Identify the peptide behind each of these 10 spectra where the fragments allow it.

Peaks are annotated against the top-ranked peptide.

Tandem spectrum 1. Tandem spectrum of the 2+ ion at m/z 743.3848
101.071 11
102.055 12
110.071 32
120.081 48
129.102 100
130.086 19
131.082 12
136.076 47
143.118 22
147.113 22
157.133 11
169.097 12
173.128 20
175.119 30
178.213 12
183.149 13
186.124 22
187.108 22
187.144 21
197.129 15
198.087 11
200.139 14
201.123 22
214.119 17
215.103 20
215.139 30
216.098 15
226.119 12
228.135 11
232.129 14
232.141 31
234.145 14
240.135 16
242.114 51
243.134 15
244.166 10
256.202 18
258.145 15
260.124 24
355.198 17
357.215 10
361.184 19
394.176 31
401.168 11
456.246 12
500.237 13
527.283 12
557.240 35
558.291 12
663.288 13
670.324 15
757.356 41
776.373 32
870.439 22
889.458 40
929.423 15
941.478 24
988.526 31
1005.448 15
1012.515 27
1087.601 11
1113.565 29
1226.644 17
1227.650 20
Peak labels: nothing assigned
Likeliest peptide: no peptide assigned

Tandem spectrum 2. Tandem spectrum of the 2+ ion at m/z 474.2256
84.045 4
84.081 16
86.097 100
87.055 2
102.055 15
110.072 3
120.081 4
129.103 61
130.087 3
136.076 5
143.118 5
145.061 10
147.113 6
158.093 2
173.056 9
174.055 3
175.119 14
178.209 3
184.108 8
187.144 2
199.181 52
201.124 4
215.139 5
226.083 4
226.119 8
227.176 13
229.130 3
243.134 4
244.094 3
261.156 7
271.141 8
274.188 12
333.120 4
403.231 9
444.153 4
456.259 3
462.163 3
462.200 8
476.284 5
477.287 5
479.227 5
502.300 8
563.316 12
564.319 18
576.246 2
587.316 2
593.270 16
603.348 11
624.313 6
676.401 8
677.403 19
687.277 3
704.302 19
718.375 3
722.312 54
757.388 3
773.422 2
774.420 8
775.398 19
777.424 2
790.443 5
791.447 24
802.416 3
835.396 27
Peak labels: nothing assigned
Likeliest peptide: none found

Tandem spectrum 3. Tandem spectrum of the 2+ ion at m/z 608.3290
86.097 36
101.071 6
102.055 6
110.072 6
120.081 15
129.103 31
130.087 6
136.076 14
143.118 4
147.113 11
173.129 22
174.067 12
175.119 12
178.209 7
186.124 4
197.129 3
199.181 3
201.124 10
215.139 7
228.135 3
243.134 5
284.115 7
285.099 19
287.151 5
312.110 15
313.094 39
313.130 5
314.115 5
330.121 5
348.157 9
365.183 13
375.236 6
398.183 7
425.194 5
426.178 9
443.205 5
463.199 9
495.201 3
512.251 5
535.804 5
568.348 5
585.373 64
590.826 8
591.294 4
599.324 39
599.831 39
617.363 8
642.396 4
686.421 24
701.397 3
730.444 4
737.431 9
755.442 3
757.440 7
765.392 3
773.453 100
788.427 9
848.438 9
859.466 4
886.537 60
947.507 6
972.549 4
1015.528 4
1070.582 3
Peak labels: nothing assigned
Likeliest peptide: no reliable match

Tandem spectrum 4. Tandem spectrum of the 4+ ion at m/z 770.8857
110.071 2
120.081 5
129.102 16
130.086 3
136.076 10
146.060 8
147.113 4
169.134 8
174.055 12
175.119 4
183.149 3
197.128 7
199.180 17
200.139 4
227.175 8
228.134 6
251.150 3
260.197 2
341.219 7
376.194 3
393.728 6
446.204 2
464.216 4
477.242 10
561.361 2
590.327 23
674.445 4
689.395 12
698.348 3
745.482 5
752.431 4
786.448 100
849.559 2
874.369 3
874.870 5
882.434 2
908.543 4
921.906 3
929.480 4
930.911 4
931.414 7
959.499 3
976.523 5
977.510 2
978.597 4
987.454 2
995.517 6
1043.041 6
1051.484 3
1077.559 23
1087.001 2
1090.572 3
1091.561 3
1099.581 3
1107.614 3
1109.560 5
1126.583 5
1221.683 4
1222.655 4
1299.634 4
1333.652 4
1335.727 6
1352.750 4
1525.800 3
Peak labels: nothing assigned
Likeliest peptide: unassigned

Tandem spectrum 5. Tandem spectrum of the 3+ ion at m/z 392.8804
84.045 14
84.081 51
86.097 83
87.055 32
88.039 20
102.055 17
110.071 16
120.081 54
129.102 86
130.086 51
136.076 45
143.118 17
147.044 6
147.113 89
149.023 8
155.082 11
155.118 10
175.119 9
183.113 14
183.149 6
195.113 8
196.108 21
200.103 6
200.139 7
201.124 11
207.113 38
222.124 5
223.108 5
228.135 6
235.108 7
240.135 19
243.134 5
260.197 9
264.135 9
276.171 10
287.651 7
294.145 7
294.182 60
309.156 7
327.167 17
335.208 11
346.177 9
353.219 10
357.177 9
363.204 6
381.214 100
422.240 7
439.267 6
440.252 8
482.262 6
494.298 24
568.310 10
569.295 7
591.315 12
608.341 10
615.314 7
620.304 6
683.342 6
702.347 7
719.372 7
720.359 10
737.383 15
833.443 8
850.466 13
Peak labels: nothing assigned
Likeliest peptide: unassigned

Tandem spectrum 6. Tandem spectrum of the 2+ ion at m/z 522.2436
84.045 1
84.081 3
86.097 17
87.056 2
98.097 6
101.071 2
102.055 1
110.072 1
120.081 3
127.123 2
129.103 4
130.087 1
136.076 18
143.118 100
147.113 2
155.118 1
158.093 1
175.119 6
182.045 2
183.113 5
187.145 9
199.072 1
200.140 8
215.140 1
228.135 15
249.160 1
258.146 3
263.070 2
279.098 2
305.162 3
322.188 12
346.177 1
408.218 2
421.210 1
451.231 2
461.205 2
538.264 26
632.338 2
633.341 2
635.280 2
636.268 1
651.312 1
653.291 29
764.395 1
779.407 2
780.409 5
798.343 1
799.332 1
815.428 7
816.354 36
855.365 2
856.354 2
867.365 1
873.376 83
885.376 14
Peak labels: nothing assigned
Likeliest peptide: unknown

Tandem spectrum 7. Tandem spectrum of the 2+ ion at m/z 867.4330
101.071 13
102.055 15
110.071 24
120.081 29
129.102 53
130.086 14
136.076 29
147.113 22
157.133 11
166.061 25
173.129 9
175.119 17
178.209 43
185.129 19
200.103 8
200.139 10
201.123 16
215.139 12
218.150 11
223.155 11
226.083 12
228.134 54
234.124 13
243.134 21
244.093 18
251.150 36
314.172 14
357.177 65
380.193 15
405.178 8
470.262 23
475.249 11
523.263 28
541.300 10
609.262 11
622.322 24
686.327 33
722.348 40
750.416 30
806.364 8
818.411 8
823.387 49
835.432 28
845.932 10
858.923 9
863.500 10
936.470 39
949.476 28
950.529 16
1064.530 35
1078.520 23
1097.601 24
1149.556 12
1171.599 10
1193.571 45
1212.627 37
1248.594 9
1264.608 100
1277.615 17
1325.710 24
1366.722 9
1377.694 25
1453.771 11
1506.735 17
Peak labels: 175.12 [y1 +R], 523.26 [y4 +GQY], 686.33 [y5 +Y], 823.39 [y6 +H], 936.47 [y7 +L], 1064.53 [y8 +Q], 1193.57 [y9 +E], 1264.61 [y10 +A], 1377.69 [y11 +I], 1506.74 [y12 +E], 806.36 [y6-NH3], 314.17 [int(EIA)], 101.07 [imm Q], 102.06 [imm E], 110.07 [imm H], 136.08 [imm Y]
Likeliest peptide: [+42.0106]-ALEIAEQLHYGQYR selected as M+1 [fairly confident]
PTMs: acetylation on the N-terminus | Order not fixed by the main ion series: A1-L2, G11-Y13

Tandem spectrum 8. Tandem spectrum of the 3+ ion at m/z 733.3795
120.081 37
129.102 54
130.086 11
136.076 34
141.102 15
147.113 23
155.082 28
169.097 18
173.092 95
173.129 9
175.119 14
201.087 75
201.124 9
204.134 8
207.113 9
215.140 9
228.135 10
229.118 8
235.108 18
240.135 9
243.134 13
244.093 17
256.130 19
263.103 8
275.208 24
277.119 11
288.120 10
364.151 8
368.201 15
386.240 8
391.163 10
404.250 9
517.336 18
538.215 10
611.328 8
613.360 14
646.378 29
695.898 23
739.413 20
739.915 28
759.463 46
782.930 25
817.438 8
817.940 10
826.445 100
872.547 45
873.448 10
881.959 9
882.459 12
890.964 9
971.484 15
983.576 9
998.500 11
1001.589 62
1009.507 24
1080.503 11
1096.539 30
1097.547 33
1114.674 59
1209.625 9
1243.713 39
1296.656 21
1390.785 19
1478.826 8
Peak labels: 147.11 [y1 +K], 275.21 [y2 +K], 404.25 [y3 +E], 517.34 [y4 +I], 646.38 [y5 +E], 759.46 [y6 +L], 872.55 [y7 +L], 1001.59 [y8 +E], 1114.67 [y9 +L], 1243.71 [y10 +E], 1390.79 [y11 +F], 695.90 [y11^2+], 739.41 [y12^2+ +S], 782.93 [y13^2+ +S], 826.45 [y14^2+ +S], 890.96 [y15^2+ +E], 129.10 [y1-H2O], 130.09 [y1-NH3], 386.24 [y3-H2O], 983.58 [y8-H2O], 613.36 [y10-H2O^2+], 817.44 [y14-H2O^2+], 881.96 [y15-H2O^2+], 882.46 [y15-NH3^2+], 173.09 [int(AE-CO)], 201.09 [int(AE)], 207.11 [int(SF-CO)], 215.14 [int(EL-CO)], 235.11 [int(SF)], 243.13 [int(EL)], 277.12 [int(FE)], 288.12 [int(AES)], 364.15 [int(SFE)], 120.08 [imm F], 739.92 [y12^2+ 13C], 817.94 [y14-H2O^2+ 13C]
Likeliest peptide: [+42.0106]-FRAESSSFELELLEIEKK selected as M+1 [fairly confident]
PTMs: acetylation on the N-terminus | Order not fixed by the main ion series: F1-A3

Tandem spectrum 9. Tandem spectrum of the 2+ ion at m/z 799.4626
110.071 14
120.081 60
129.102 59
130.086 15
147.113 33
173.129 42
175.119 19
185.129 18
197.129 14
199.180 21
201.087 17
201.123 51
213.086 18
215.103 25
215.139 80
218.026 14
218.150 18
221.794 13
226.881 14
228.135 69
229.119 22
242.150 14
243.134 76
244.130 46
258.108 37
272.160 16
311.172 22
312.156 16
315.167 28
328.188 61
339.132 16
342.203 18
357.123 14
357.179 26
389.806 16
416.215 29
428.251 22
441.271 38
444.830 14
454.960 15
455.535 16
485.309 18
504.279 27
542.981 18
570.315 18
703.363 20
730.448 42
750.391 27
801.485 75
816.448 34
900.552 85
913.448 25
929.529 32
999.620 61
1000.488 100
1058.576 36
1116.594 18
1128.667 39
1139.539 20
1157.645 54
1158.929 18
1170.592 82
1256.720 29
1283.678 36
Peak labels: nothing assigned
Likeliest peptide: unassigned

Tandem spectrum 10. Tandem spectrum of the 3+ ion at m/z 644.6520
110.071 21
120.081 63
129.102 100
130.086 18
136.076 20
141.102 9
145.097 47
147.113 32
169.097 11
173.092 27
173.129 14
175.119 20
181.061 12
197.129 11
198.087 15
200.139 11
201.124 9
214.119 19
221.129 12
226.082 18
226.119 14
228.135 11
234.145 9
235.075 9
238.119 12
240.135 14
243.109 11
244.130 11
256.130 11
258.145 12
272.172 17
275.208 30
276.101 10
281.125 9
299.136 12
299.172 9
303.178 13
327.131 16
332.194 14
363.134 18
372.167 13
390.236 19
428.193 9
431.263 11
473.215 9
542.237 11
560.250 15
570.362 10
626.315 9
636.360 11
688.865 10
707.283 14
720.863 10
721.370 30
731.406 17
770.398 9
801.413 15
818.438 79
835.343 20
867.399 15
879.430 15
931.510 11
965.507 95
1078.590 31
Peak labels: 147.11 [y1 +K], 275.21 [y2 +K], 390.24 [y3 +D], 731.41 [y6 +NNI], 818.44 [y7 +S], 965.51 [y8 +F], 1078.59 [y9 +L], 720.86 [y12^2+ +SM[+15.9949]Q], 243.11 [b2 +QN], 129.10 [y1-H2O], 130.09 [y1-NH3], 801.41 [y7-NH3], 688.87 [y12-CH4SO^2+], 226.08 [b2-NH3], 327.13 [b3-NH3], 473.22 [b4-H2O], 560.25 [b5-H2O], 707.28 [b6-H2O], 835.34 [b7-H2O], 200.14 [int(NI-CO)], 228.14 [int(NI)], 235.08 [int(SM[+15.9949])], 244.13 [int(DK)], 276.10 [int(M[+15.9949]Q)], 363.13 [int(SM[+15.9949]Q)], 120.08 [imm F], 721.37 [y12^2+ 13C]
Likeliest peptide: QNTFSM[+15.9949]QLFSNNIDKK selected as M+1 [confident]
PTMs: oxidation on M6 | Order not fixed by the main ion series: Q1-N2, T3-F4, S5-Q7, N11-I13

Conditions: Organism(s): Borreliella burgdorferi.